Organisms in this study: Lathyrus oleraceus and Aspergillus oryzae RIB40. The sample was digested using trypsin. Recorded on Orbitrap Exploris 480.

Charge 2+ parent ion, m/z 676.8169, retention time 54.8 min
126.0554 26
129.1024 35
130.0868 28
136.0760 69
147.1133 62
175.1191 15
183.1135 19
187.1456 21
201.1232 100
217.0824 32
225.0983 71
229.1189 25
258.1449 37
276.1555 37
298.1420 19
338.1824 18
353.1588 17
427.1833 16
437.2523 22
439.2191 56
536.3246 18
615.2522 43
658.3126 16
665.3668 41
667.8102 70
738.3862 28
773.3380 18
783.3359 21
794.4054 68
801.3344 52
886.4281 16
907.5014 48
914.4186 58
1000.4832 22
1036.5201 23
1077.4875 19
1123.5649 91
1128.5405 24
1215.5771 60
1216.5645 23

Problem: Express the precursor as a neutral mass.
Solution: First m/z − 1.00728, then × 2: 1351.619 Da.

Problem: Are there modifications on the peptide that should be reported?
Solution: No reportable modification.

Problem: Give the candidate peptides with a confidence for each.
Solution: HSQFDWIYEK [99%]

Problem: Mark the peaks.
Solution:
129.10 y1-18
130.09 y1-17
136.08 immonium Y
147.11 y1
225.10 b2
258.14 y2-18
276.16 y2
353.16 b3
439.22 y3
615.25 b5
667.81 precursor-18(2+)
738.39 y5
773.34 a6
801.33 b6
886.43 a7
914.42 b7
1000.48 y7
1077.49 b8
1128.54 y8
1215.58 y9
Likely interfering peptide: EVSELEEVVYR (2+, m/z 676.34): y1 175.12, b2 229.12, y2 338.18, y3 437.25, y4 536.32, y5 665.37, y6 794.41, y9 1123.56